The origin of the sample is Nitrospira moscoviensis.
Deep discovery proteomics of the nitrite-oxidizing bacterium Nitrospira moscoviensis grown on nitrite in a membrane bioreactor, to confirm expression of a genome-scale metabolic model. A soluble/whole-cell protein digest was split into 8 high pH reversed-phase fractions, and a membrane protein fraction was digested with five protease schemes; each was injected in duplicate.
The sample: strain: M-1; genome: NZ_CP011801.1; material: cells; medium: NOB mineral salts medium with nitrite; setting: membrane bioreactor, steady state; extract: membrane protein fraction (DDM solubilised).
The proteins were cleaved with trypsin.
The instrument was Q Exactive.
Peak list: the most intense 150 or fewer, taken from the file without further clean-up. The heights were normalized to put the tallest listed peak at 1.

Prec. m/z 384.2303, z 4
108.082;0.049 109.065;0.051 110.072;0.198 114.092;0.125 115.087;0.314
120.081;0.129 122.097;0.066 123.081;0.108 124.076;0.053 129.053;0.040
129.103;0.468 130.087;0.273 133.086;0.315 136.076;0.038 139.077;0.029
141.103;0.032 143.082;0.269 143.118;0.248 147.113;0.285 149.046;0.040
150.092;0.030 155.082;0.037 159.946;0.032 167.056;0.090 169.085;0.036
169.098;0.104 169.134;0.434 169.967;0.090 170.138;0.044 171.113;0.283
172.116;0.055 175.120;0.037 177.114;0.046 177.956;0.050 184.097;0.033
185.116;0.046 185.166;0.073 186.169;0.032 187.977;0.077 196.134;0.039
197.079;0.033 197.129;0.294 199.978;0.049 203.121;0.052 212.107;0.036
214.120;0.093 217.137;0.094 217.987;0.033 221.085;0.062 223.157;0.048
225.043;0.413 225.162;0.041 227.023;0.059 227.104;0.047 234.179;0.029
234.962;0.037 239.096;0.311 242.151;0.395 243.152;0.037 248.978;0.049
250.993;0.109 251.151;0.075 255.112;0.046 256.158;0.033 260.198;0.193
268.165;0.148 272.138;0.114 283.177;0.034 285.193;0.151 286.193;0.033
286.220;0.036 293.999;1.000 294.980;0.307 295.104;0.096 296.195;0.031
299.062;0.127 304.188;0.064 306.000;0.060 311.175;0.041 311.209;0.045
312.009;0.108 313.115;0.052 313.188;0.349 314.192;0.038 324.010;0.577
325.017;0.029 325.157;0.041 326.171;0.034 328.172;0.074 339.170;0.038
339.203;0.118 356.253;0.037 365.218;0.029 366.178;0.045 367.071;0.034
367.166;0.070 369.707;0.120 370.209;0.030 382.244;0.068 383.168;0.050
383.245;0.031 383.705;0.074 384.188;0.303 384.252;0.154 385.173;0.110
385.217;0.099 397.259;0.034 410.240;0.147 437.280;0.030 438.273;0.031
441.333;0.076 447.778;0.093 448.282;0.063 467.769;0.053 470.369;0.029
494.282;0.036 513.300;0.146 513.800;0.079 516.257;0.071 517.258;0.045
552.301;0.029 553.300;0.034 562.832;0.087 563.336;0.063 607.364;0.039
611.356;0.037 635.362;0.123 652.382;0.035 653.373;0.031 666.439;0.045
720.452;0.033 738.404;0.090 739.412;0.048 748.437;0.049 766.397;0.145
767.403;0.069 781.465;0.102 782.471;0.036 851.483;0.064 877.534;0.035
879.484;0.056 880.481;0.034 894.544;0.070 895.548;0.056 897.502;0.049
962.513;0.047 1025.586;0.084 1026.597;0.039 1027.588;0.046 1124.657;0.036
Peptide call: VAAAPVMLDRLHLK
P(correct): 0.99
Runners-up: none
Elemental formula: C69H120N20O17S; Theoretical neutral mass: 1532.8861 Da; Precursor error: +3.9 ppm; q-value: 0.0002; Organism: Nitrospira moscoviensis; Observed mass: 1532.892 Da; Residues the ladder does not order: V1-A2, R10-L11
Ion assignments: 110.072 -> immonium H; 129.103 -> y1-H2O; 130.087 -> y1-NH3; 143.118 -> a2; 147.113 -> y1; 171.113 -> b2; 172.116 -> b2 13C; 214.120 -> int. AAA; 242.151 -> b3; 243.152 -> b3 13C; 260.198 -> y2; 268.165 -> int. APV; 285.193 -> a4; 313.188 -> b4; 314.192 -> b4 13C; 339.203 -> int. AAPV; 382.244 -> a5; 383.245 -> a5 13C; 385.217 -> int. LDR; 397.259 -> y3; 410.240 -> b5; 447.778 -> y7^2; 448.282 -> y7^2 13C; 513.300 -> y8^2; 513.800 -> y8^2 13C; 516.257 -> int. MLDR; 517.258 -> int. MLDR 13C; 562.832 -> y9^2; 563.336 -> y9^2 13C; 611.356 -> y10^2; 666.439 -> y5; 781.465 -> y6; 782.471 -> y6 13C; 877.534 -> y7-NH3; 894.544 -> y7; 895.548 -> y7 13C; 1025.586 -> y8; 1026.597 -> y8 13C; 1124.657 -> y9